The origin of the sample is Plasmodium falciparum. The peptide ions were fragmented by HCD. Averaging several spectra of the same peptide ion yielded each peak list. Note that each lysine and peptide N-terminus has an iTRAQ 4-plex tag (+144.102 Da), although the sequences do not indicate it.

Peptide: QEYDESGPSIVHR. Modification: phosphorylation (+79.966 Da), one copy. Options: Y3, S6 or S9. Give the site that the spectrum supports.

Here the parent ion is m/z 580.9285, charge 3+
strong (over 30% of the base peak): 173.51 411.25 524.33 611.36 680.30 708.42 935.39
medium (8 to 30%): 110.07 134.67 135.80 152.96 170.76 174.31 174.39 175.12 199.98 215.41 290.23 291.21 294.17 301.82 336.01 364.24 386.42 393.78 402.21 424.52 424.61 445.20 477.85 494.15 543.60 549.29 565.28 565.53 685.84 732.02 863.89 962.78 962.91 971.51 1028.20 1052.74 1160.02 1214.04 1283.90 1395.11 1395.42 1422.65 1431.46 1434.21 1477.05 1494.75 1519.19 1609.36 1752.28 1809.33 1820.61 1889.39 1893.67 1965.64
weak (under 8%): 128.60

Agreement with b3 at 565.28 and b4 at 680.30 is found for S6 but not for Y3. Fits S6, not S9: y5 at 611.36 and y6 at 708.42. Localized to S6: QEYDES[Phospho]GPSIVHR.

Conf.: 99%
Fragment ions:
110.07 immonium H
175.12 y1
294.17 y2-H2O
402.21 b2
411.25 y3
524.33 y4
565.28 b3
611.36 y5
680.30 b4
708.42 y6
935.39 b7-H3PO4